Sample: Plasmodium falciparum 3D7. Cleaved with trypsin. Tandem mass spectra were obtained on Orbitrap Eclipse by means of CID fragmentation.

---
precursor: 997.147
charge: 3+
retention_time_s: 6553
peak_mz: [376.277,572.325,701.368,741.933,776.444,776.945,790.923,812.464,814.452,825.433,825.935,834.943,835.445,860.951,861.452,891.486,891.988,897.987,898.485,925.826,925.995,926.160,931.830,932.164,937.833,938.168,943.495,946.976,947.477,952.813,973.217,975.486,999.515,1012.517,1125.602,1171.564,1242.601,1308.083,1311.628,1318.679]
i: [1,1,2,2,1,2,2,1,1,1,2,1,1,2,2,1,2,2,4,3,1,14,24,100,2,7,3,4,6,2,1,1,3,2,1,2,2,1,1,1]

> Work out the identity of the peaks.
376.277 y1 +K(tmt)
999.515 y6
1171.564 y8 +GD
1242.601 y9 +A
572.325 b3 +(tmt)-NVE
701.368 b4 +E
814.452 b5 +L
943.495 b6 +E
790.923 b9^2 +S(ph)LK(tmt)
1311.628 y10-H3PO4
834.943 y11-H3PO4^2
891.486 y12-H3PO4^2
1012.517 b7-H3PO4
1125.602 b8-H3PO4
741.933 b9-H3PO4^2
825.433 b10-H3PO4^2
860.951 b11-H3PO4^2
946.976 b13-H3PO4^2
825.935 b10-H3PO4^2 M+1
835.445 y11-H3PO4^2 M+1
861.452 b11-H3PO4^2 M+1
891.988 y12-H3PO4^2 M+1
947.477 b13-H3PO4^2 M+1

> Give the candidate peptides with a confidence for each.
1) (tmt)-NVEELES(ph)LK(tmt)S(ph)AGDTNNMYK(tmt) (99%)